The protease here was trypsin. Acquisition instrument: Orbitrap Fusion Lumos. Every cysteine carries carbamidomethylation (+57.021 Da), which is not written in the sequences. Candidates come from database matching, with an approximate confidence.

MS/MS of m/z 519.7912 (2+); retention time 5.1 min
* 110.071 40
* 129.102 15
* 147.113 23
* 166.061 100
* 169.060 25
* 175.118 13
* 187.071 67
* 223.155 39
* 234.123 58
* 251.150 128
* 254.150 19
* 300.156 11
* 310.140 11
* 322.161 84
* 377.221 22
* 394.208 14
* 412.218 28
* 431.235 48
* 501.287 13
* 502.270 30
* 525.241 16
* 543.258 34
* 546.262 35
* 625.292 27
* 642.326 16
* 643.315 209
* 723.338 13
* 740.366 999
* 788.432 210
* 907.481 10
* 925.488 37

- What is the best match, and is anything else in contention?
  IHPNTVMVK - 99%

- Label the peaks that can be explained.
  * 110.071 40 imm(H)
* 129.102 15 y1-H2O
* 147.113 23 y1
* 166.061 100 n/a
* 169.060 25 n/a
* 175.118 13 n/a
* 187.071 67 n/a
* 223.155 39 a2
* 234.123 58 n/a
* 251.150 128 b2
* 254.150 19 n/a
* 300.156 11 n/a
* 310.140 11 n/a
* 322.161 84 n/a
* 377.221 22 y3
* 394.208 14 n/a
* 412.218 28 internal-PNTV
* 431.235 48 n/a
* 501.287 13 n/a
* 502.270 30 n/a
* 525.241 16 n/a
* 543.258 34 internal-PNTVM
* 546.262 35 b5-NH3
* 625.292 27 n/a
* 642.326 16 internal-PNTVMV
* 643.315 209 n/a
* 723.338 13 n/a
* 740.366 999 n/a
* 788.432 210 y7
* 907.481 10 y8-H2O
* 925.488 37 y8